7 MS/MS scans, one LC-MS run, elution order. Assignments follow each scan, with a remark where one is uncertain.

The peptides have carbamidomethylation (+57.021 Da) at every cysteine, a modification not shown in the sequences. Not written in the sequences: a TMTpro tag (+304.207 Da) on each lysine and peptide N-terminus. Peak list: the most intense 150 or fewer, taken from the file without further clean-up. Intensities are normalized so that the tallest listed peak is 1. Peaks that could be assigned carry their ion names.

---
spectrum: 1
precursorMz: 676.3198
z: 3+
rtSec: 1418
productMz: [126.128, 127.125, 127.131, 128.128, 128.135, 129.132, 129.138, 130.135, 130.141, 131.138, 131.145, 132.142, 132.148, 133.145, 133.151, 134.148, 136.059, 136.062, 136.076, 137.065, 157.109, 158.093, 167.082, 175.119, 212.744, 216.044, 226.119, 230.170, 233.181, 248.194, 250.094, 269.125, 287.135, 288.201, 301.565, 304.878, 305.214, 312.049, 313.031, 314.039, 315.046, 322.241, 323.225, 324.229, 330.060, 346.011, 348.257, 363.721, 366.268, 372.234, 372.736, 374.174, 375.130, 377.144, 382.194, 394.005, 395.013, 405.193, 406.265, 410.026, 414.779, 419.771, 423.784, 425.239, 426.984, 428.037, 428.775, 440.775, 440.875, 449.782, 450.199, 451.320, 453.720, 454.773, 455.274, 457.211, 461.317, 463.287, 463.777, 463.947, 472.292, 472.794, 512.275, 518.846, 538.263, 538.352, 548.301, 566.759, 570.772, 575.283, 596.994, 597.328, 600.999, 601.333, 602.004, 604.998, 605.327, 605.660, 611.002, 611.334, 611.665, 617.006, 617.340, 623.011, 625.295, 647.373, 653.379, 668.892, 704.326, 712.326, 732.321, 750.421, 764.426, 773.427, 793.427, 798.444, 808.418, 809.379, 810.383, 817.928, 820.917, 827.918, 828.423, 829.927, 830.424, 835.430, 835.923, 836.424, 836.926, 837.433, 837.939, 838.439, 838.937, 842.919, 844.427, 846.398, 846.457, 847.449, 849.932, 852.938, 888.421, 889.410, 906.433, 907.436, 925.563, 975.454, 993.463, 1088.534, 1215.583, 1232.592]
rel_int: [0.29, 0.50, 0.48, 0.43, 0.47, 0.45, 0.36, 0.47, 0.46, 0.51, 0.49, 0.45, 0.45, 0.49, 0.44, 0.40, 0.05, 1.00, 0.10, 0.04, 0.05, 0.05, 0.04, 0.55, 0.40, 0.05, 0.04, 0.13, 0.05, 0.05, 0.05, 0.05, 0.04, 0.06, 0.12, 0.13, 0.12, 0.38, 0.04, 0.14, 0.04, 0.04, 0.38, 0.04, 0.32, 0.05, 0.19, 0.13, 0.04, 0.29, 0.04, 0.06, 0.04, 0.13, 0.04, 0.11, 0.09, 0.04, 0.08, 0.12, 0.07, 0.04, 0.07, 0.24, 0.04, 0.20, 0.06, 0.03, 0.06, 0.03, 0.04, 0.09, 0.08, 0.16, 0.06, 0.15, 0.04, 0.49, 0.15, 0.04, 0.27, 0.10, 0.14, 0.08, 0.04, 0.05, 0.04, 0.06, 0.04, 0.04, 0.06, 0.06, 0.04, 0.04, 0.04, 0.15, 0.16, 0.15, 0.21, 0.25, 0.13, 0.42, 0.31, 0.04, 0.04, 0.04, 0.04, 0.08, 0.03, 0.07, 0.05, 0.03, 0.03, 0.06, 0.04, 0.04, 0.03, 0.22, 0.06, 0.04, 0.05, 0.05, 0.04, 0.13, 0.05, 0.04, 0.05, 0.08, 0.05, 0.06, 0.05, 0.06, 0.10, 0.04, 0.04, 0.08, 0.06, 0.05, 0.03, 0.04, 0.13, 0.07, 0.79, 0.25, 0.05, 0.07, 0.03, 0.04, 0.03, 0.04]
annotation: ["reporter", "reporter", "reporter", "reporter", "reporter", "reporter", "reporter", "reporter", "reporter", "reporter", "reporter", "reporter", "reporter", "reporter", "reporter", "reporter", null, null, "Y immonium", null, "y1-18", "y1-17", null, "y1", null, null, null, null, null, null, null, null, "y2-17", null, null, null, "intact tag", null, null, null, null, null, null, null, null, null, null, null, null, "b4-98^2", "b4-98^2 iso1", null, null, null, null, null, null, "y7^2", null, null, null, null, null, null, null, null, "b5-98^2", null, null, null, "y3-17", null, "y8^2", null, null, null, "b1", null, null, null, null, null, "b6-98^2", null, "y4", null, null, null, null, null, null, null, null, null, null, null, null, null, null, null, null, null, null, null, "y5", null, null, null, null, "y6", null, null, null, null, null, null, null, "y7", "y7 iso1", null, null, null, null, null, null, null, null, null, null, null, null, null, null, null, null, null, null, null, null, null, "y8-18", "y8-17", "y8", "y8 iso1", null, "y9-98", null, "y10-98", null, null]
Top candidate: RRGS(ph)LS(ph)PPSSAYER, 99%
PTMs: phosphorylation on S4 and phosphorylation on S6
Formula: C73[13C]7H134N24[15N]2O31P2
Share of listed intensity explained: 49%
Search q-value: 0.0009
Order taken from the database: R2-S6, A11-E13

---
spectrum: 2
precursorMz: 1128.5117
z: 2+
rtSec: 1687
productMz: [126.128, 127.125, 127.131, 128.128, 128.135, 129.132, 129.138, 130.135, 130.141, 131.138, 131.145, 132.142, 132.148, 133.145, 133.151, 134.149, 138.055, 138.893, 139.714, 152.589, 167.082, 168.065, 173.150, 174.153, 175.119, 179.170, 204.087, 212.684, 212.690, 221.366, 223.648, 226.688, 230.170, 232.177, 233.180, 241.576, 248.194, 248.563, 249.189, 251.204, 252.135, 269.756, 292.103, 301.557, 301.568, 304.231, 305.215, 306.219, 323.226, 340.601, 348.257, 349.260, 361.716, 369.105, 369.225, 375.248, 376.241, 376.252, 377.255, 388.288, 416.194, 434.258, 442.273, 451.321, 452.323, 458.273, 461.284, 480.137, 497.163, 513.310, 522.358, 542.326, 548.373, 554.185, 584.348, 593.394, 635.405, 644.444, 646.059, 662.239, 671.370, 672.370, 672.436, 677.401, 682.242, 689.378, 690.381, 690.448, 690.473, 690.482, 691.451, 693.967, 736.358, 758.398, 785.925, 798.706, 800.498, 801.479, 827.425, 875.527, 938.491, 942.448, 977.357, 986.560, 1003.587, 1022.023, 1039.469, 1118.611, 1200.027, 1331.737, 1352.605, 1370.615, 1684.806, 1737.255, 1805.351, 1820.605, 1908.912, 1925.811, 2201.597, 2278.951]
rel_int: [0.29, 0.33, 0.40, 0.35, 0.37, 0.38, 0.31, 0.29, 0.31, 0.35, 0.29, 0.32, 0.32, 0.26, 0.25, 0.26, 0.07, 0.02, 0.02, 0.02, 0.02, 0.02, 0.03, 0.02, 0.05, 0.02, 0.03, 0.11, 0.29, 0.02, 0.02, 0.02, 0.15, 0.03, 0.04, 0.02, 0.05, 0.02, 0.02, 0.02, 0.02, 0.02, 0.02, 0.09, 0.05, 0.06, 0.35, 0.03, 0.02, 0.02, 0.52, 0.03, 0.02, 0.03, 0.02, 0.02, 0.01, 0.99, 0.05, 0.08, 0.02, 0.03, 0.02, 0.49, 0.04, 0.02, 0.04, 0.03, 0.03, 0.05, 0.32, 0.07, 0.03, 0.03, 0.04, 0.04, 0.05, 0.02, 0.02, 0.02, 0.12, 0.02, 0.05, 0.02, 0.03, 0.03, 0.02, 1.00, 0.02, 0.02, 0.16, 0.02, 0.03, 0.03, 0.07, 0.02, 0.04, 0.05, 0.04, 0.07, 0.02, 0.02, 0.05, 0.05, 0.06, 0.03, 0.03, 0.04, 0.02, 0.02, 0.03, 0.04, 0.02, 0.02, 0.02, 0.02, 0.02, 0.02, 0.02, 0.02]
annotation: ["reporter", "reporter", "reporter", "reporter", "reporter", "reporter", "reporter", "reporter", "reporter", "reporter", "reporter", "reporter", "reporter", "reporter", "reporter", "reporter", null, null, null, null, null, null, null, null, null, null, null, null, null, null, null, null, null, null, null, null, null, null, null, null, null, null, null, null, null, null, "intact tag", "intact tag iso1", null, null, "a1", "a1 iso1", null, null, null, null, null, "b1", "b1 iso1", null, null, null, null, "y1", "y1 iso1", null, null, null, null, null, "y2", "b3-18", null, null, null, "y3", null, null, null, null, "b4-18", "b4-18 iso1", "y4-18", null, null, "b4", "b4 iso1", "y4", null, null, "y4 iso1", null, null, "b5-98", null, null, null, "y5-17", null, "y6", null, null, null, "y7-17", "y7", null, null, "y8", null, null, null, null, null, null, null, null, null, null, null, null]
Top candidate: APSES(ph)S(ph)DDQGQPAAK, 80% or APS(ph)ESS(ph)DDQGQPAAK, 20%
The site of the modification is ambiguous.

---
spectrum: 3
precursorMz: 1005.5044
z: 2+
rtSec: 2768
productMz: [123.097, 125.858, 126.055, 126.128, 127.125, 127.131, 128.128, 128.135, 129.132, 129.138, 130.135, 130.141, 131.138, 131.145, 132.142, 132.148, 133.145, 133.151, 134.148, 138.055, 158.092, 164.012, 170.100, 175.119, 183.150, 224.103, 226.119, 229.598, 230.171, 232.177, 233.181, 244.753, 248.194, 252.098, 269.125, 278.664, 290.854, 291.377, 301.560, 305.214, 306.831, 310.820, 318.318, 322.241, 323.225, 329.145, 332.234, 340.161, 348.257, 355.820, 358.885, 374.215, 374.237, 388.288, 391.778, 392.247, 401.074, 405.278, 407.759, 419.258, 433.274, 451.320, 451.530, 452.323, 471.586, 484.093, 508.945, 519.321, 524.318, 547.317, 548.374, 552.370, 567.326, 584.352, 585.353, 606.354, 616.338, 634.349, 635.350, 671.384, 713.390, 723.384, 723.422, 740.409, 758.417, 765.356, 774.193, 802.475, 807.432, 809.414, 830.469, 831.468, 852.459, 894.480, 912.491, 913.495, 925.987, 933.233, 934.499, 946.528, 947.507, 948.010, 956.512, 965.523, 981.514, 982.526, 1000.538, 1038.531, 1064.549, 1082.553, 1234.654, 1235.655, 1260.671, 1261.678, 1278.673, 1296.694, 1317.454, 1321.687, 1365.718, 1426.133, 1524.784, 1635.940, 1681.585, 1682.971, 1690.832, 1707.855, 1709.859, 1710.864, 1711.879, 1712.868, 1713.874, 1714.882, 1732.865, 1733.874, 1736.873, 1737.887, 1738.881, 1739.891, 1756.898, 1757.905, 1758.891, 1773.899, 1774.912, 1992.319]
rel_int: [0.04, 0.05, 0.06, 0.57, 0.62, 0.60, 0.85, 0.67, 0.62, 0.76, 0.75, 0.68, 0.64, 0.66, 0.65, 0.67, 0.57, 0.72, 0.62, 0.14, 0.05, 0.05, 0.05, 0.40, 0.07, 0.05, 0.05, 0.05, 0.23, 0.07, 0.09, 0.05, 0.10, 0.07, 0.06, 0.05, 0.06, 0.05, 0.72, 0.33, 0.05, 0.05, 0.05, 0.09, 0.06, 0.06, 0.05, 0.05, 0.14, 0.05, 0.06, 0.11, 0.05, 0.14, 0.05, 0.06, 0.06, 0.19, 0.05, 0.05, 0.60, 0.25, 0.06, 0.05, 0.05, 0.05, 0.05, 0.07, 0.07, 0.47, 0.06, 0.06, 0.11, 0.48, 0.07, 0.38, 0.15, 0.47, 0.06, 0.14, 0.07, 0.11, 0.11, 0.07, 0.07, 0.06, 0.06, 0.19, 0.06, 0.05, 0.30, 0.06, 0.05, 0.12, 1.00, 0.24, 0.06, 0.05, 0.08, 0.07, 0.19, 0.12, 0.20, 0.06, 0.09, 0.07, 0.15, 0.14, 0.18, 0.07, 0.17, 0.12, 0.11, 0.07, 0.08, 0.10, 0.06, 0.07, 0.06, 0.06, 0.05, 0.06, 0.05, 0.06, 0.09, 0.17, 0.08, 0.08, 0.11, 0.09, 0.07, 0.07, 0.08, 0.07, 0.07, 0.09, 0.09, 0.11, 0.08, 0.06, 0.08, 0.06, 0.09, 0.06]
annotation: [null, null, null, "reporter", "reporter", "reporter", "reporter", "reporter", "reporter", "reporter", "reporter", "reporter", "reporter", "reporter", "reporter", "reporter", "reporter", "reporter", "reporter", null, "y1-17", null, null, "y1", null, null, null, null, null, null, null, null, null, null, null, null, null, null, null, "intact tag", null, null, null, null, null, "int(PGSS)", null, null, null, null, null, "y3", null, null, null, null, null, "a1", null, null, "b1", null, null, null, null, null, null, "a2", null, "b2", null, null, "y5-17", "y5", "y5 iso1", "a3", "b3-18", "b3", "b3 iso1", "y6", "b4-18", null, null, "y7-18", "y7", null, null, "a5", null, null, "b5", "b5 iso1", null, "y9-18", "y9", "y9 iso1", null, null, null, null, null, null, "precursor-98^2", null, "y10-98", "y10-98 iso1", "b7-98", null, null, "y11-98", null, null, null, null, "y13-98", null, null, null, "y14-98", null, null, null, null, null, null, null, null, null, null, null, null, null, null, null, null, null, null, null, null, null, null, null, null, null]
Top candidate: QNSPVTS(ph)PGSSPLAQR, 95%
PTMs: phosphorylation on S7
Formula: C75[13C]7H138N23[15N]2O31P
Share of listed intensity explained: 69%
Order taken from the database: P4-V5, T6-S7, P8-G9, P12-L13, A14-Q15

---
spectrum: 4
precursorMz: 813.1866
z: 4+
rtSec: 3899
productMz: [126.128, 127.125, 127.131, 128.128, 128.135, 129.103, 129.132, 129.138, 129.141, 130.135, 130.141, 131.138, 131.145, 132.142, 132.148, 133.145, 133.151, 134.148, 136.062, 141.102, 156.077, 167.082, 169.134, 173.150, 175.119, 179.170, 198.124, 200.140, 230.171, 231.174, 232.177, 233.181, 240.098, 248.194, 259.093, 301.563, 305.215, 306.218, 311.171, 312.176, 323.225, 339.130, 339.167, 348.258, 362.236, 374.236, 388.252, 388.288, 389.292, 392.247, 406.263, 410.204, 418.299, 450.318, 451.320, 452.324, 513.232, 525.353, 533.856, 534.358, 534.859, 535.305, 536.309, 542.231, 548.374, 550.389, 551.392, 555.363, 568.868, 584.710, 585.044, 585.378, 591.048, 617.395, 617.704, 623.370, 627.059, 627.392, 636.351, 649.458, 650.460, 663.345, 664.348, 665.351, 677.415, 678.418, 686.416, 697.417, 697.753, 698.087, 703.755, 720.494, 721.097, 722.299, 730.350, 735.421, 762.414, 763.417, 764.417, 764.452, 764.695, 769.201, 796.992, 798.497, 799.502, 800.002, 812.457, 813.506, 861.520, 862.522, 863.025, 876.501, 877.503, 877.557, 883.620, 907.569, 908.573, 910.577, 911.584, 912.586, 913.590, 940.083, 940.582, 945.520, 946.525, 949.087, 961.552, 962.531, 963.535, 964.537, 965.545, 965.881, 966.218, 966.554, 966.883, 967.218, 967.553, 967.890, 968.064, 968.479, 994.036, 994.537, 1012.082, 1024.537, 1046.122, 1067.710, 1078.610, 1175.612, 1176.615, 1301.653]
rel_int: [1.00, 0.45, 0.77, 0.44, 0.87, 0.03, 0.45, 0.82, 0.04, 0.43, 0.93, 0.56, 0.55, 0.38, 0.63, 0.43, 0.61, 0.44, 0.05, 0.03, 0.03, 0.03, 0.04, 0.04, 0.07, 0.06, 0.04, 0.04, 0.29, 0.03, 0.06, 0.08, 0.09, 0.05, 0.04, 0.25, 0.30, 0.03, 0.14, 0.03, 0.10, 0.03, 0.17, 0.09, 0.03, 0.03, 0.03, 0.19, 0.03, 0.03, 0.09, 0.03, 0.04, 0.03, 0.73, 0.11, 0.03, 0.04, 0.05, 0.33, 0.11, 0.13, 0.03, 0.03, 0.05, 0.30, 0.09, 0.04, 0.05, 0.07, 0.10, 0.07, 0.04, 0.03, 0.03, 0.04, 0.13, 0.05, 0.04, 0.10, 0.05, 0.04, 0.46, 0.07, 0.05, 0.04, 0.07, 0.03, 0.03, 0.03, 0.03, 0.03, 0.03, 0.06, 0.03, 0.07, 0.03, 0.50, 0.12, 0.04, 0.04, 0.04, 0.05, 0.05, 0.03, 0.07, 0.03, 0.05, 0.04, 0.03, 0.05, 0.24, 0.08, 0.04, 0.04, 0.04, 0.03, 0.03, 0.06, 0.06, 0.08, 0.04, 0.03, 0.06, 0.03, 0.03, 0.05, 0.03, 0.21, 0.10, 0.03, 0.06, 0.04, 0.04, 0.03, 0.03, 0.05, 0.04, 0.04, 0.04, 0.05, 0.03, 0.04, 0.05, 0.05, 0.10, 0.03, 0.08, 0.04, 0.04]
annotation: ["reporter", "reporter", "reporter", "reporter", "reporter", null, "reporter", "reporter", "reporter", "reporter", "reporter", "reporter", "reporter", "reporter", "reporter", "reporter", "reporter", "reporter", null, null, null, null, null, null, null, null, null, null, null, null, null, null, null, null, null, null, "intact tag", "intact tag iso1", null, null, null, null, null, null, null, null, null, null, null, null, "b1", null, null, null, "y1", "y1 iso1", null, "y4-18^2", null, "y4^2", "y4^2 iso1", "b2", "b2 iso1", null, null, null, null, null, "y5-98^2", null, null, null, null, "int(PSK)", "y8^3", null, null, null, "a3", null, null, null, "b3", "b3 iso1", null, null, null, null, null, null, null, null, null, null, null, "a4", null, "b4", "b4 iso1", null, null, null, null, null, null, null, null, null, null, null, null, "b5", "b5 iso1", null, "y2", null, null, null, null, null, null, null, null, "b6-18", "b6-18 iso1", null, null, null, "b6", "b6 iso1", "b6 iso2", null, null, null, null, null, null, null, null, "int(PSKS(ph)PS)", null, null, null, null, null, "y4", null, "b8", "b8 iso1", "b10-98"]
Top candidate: TEEVLSPDGS(ph)PSKS(ph)PSKK, 75% or TEEVLSPDGSPS(ph)KS(ph)PSKK, 15%
The site of the modification is ambiguous.

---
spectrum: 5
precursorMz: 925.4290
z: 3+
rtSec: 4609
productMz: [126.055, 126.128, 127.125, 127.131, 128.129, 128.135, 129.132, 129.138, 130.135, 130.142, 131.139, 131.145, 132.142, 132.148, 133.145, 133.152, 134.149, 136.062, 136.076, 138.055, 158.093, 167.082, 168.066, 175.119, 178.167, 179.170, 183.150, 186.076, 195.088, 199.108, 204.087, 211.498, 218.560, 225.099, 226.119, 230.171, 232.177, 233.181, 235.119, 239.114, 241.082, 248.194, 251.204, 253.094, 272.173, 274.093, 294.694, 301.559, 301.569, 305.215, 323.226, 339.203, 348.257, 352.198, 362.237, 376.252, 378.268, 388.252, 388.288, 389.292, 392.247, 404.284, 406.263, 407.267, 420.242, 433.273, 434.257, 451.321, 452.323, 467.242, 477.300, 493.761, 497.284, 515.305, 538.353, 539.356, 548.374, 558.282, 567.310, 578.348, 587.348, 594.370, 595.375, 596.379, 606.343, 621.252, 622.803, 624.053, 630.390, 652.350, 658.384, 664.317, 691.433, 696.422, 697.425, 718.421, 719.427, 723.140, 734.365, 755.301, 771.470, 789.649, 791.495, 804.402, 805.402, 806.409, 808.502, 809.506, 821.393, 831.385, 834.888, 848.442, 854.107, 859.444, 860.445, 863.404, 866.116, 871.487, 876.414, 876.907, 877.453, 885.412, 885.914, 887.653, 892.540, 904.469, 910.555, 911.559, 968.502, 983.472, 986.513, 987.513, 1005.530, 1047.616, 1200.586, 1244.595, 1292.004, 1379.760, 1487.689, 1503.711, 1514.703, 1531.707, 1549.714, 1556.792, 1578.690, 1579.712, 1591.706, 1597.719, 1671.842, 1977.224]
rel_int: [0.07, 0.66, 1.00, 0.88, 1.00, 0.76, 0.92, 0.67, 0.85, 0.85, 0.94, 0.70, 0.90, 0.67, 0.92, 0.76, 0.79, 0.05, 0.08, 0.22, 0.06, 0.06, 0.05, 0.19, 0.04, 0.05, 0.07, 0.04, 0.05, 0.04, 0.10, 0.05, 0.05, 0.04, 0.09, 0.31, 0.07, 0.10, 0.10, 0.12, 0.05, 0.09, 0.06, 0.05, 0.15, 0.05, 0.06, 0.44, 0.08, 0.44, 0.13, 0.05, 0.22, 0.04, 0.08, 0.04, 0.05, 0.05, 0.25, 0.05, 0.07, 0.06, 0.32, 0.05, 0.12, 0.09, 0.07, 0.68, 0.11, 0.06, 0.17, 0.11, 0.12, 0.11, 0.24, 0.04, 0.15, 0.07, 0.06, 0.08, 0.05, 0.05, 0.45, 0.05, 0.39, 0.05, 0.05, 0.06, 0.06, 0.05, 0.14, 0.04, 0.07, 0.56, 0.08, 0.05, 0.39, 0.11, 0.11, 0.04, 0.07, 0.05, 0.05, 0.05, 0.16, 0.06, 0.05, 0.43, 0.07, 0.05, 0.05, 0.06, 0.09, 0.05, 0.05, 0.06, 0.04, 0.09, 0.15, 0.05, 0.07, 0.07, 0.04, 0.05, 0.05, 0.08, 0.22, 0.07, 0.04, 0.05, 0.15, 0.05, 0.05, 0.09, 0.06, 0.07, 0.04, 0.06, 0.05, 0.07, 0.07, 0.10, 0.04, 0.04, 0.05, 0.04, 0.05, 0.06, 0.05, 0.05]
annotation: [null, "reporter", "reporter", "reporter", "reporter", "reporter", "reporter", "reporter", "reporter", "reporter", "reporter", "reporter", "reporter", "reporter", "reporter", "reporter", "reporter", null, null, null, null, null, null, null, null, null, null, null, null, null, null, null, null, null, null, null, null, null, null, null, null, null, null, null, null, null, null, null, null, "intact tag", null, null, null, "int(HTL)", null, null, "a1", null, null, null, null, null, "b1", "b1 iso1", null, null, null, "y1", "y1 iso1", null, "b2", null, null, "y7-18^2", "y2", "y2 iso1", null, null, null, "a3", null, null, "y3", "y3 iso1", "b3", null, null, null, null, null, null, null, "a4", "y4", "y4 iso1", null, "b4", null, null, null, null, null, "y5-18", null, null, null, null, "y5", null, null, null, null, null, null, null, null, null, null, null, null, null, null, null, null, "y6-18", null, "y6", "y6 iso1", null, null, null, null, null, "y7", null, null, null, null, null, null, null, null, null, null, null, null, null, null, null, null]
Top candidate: TAELS(ph)T(ph)DEEEGTHTLTGSK, 60% or TAELST(ph)DEEEGT(ph)HTLTGSK, 20% or TAELS(ph)TDEEEGT(ph)HTLTGSK, 15%
The site of the modification is ambiguous.

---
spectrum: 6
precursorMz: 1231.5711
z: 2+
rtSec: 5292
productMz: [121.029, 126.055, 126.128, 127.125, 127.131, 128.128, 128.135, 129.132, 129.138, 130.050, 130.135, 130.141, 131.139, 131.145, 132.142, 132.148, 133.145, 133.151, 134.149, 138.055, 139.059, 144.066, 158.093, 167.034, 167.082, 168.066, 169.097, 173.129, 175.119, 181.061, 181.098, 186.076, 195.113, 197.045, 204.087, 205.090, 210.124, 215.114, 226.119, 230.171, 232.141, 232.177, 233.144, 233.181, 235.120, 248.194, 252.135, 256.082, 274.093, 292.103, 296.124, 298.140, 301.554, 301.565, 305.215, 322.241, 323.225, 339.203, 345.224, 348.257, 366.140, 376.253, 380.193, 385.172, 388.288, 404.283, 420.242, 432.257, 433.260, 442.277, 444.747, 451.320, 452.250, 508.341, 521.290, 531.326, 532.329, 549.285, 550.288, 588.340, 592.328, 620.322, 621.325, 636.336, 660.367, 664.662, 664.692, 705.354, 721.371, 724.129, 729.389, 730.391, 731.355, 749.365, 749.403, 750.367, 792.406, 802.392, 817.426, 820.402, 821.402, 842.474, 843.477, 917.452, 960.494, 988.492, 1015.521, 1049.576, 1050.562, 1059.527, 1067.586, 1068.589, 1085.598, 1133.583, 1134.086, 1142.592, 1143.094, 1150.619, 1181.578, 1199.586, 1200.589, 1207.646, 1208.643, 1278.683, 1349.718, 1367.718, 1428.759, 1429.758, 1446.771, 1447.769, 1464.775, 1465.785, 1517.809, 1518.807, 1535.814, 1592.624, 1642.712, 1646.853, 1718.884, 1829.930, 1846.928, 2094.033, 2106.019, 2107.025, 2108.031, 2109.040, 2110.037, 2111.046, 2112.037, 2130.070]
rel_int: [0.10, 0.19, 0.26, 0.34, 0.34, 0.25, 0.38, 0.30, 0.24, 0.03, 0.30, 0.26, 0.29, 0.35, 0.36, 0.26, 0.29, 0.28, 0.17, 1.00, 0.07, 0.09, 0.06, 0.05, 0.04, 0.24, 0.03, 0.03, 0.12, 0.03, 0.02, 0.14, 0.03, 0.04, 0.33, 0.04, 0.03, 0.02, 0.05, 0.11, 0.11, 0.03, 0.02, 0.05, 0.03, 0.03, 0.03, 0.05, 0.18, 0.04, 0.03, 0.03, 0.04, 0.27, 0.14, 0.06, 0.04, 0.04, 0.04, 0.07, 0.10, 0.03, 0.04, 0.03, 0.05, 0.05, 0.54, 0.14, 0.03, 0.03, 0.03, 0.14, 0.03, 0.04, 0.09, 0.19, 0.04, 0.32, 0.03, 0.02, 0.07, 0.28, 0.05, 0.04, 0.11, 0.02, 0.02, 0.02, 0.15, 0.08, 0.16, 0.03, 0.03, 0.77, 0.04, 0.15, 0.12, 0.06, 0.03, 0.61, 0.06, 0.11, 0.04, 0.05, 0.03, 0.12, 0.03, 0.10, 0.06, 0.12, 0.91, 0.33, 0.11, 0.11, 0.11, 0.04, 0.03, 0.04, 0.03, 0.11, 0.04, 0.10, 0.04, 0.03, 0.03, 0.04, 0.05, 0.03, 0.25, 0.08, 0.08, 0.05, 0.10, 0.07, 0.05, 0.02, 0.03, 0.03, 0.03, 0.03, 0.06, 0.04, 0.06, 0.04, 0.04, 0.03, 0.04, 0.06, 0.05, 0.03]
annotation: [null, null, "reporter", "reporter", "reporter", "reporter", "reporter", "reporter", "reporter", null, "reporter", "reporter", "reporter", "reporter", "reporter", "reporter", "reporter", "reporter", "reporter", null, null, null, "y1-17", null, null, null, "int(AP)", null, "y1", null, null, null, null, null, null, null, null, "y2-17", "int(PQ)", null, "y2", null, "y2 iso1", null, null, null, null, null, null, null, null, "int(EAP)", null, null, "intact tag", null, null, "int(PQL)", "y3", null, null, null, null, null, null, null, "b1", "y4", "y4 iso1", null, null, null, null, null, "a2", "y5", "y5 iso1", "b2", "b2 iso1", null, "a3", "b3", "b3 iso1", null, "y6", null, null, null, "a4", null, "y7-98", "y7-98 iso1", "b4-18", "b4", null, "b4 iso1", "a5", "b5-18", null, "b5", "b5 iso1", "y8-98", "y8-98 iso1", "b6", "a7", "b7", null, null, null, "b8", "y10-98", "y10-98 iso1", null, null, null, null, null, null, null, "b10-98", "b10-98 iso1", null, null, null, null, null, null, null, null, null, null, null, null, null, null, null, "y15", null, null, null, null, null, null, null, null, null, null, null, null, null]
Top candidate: DEAEAPAAGT(ph)PQLS(ph)EVSLGR, 90%
PTMs: phosphorylation on T10 and phosphorylation on S14
Formula: C91[13C]7H163N25[15N]2O42P2
Share of listed intensity explained: 63%
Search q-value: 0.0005
Order taken from the database: G9-S14

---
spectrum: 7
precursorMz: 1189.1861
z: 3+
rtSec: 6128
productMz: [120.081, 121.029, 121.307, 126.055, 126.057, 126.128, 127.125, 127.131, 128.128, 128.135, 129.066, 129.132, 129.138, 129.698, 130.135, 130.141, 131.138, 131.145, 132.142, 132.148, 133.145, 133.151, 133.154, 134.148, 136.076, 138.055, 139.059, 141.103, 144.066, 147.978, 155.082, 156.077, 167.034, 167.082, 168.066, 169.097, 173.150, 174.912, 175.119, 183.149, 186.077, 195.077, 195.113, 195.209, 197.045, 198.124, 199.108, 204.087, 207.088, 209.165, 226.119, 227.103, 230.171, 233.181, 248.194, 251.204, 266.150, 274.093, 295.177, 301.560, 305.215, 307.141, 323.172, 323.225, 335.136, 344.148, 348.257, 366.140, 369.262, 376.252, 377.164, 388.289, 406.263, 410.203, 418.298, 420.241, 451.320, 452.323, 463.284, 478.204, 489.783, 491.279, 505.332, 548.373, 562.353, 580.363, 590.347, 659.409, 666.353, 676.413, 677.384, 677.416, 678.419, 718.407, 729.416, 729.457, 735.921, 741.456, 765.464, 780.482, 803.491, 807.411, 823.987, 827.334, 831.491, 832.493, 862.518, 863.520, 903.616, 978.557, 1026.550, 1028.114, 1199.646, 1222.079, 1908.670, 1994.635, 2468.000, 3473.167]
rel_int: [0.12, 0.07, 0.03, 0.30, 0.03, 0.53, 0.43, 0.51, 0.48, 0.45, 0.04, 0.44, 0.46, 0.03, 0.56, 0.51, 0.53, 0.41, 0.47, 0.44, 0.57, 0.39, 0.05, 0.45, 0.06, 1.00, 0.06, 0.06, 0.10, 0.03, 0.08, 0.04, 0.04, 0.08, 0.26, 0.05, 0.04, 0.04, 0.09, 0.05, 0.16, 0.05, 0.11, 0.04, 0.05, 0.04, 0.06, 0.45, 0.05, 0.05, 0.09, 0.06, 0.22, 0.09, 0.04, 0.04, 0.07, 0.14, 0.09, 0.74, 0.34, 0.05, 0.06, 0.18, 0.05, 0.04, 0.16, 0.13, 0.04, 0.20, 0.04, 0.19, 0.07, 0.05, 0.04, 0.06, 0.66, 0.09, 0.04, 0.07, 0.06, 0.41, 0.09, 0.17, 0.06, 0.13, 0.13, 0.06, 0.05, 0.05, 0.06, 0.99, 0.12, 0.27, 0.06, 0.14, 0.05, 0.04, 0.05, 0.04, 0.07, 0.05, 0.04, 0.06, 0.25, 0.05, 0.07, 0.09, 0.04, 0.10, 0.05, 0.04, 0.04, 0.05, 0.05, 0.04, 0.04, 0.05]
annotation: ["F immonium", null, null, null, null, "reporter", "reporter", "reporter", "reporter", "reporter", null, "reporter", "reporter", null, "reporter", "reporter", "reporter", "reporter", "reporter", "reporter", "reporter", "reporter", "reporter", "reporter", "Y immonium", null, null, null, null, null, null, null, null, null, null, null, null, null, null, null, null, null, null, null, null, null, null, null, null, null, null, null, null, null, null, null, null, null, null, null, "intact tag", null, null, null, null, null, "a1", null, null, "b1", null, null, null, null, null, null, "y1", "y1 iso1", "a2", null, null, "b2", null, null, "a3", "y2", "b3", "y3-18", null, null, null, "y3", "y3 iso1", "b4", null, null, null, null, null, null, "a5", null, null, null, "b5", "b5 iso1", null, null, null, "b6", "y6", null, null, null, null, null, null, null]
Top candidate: ADVQLFM(ox)ADDAYS(ph)HHS(ph)GVDYADPEK, 40% or ADVQLFM(ox)ADDAY(ph)S(ph)HHSGVDYADPEK, 20% or ADVQLFM(ox)ADDAY(ph)SHHS(ph)GVDYADPEK, 20% or another sequence or form, 20%
The site of the modification is ambiguous.

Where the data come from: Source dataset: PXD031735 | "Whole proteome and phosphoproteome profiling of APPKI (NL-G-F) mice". Source organism: Mus musculus. Sample details: material: brain. Digested with trypsin. Which instrument and fragmentation? Q Exactive HF and HCD.